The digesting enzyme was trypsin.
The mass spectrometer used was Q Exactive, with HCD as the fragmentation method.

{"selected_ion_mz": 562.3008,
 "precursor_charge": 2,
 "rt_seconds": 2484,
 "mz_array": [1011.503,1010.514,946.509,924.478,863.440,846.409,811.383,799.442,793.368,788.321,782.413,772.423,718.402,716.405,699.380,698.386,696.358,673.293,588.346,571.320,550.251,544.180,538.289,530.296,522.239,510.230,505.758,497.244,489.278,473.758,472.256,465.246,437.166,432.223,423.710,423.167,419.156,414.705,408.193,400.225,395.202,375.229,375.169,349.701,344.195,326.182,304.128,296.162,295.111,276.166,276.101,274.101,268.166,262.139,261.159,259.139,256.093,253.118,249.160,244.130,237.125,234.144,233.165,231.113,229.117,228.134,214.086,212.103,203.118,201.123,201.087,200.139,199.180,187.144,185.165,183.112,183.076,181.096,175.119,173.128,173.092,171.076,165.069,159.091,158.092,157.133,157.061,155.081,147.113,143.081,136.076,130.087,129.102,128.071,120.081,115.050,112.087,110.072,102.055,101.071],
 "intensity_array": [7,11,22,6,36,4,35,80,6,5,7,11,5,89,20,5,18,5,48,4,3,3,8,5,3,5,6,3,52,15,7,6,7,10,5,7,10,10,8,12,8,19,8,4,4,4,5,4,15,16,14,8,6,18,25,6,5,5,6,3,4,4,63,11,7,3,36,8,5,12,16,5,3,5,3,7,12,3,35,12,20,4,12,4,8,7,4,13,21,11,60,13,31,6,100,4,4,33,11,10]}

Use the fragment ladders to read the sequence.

Neutral mass 1122.587 Da (precursor m/z 562.3008, 2+).

Reading from the C-terminal end, the y series starts at water plus a proton (19.018):
y1 175.119: +156.101 = R
y2 276.166: +101.047 = T
y4 489.278: +213.112 = a gap, perhaps G + R, or N + V
y5 588.346: +99.068 = V
y6 716.405: +128.059 = Q
y7 863.440: +147.035 = M(+15.99)
y8 1010.514: +147.074 = F
The whole peptide (MH+) lies 113.08 above the last y ion, matching L/I

The b ions, taken from the N-terminus, build up from a proton (1.007):
b2 261.159: +260.152 = a gap, perhaps F + L/I
b3 408.193: +147.034 = M(+15.99)

Putting the steps together: LFM(ox)QV(213.112 Da)TR. This is not a full sequence. Leu and Ile weigh the same, so both are written L.

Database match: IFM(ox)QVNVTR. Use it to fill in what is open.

- NV: calculated 213.111, observed 213.112
Peptide mass: 1122.586 Da (calculated).

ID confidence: 99%
Assignments: 101.07 immonium Q, 112.09 immonium R-NH3, 120.08 immonium F, 158.09 y1-NH3, 173.13 int. VT-CO, 175.12 y1, 183.11 int. VT-H2O, 200.14 int. QV-CO, 201.12 int. VT, 228.13 int. QV, 233.17 a2, 259.14 y2-NH3, 261.16 b2, 276.10 int. M(ox)Q, 276.17 y2, 295.11 int. FM(ox), 344.20 b3-CH4SO, 349.70 y6-H2O^2, 375.17 int. M(ox)QV, 400.23 y7-CH4SO^2, 408.19 b3, 423.17 int. FM(ox)Q, 423.71 y7-NH3^2, 432.22 y7^2, 472.26 y4-NH3, 473.76 y8-CH4SO^2, 489.28 y4, 497.24 y8-NH3^2, 505.76 y8^2, 522.24 int. FM(ox)QV, 571.32 y5-NH3, 588.35 y5, 699.38 y6-NH3, 716.41 y6, 799.44 y7-CH4SO, 846.41 y7-NH3, 863.44 y7, 946.51 y8-CH4SO, 1010.51 y8